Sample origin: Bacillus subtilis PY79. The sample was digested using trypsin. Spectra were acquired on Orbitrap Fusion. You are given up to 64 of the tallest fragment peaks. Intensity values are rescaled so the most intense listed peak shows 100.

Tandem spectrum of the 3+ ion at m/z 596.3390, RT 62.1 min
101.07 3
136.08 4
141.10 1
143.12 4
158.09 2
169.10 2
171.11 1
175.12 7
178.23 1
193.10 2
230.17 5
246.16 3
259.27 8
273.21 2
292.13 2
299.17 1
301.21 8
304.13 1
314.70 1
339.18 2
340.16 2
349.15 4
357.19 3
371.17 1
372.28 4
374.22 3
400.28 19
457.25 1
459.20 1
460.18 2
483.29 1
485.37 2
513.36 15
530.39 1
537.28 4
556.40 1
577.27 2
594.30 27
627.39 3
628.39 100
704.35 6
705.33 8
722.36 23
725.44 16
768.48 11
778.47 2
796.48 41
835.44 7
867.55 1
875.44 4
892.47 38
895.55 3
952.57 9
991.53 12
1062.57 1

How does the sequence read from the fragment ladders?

The precursor, m/z 596.3390 with charge state 3+, has neutral mass 1785.995 Da.

y ions read from the C-terminal end; the starting point is water plus a proton (19.018):
y1 175.12: +156.10 = R
y2 246.16: +71.04 = A
y3 374.22: +128.06 = Q
y4 537.28: +163.06 = Y
y5 594.30: +57.02 = G
y6 722.36: +128.06 = Q
y7 835.44: +113.08 = L/I
y8 892.47: +57.03 = G
y9 991.53: +99.06 = V
y10 1062.57: +71.04 = A
Gap between the last y ion and the whole peptide (MH+): 724.43 = unidentified residues

Start at 1.007 (a proton) and follow the b series from the N-terminus:
b1 301.21: +300.20 = A with the terminal +229.16
b2 400.28: +99.07 = V
b3 513.36: +113.08 = L/I
b4 628.39: +115.03 = D
b5 725.44: +97.05 = P
b6 796.48: +71.04 = A
b7 895.55: +99.07 = V
b8 952.57: +57.02 = G

Answer: the peptide is (tmt)-AVIDPAVGLQGYQAR, with calculated mass 1785.994 Da. These steps cannot tell L from I.

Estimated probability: 0.99
Peak assignments:
* 101.07 = imm Q
* 136.08 = imm Y
* 141.10 = int(PA-CO)
* 143.12 = int(AV-CO)
* 158.09 = y1-NH3
* 169.10 = int(PA)
* 171.11 = int(AV)
* 175.12 = y1
* 230.17 = cleaved tag
* 246.16 = y2
* 273.21 = a1
* 292.13 = int(YQ)
* 299.17 = int(GLQ)
* 301.21 = b1
* 349.15 = int(QGY)
* 357.19 = y3-NH3
* 372.28 = a2
* 374.22 = y3
* 400.28 = b2
* 485.37 = a3
* 513.36 = b3
* 537.28 = y4
* 577.27 = y5-NH3
* 594.30 = y5
* 628.39 = b4
* 705.33 = y6-NH3
* 722.36 = y6
* 725.44 = b5
* 768.48 = a6
* 778.47 = b6-H2O
* 796.48 = b6
* 835.44 = y7
* 867.55 = a7
* 875.44 = y8-NH3
* 892.47 = y8
* 895.55 = b7
* 952.57 = b8
* 991.53 = y9
* 1062.57 = y10